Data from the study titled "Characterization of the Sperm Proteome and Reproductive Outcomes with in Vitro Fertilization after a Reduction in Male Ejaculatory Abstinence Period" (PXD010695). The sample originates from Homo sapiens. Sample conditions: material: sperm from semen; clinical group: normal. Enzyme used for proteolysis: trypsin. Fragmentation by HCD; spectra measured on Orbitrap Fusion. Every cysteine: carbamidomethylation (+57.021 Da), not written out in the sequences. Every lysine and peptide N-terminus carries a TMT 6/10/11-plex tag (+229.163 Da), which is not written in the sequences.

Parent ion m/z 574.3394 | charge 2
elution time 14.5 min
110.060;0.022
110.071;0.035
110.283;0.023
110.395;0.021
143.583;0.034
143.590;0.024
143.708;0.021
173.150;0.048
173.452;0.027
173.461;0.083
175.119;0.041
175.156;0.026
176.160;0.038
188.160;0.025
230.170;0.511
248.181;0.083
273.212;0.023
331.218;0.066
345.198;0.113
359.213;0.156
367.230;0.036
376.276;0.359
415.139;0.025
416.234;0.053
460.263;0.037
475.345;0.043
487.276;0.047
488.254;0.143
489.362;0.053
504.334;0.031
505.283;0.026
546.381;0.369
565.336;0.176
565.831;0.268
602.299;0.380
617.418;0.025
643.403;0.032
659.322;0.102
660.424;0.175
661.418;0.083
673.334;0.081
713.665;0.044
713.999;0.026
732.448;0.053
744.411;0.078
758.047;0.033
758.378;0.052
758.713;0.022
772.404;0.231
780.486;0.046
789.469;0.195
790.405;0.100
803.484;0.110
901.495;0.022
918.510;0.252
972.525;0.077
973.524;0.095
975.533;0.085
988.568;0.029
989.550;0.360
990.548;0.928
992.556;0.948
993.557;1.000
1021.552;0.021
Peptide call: DAADAVK (99%)
Chemical formula: C44[13C]8H88N10[15N]2O16
Theoretical neutral mass: 1146.6650 Da
Error: -0.7 ppm
Bonds covered: 6 of 6
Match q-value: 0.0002
From protein: Calcium/calmodulin-dependent protein kinase type IV (CAMK4, Q16566)
Location: 140-146
Precursor neutral mass: 1146.664 Da
Peak labels:
tag ion: 230.170
b1: 345.198
y1: 376.276
b2: 416.234
y2: 475.345
b3: 487.276
y3: 546.381
p-H2O 2+: 565.336
p-NH3 2+: 565.831
b4: 602.299
y4-H2O: 643.403
b5: 673.334
y5: 732.448
a6: 744.411
b6: 772.404
y6: 803.484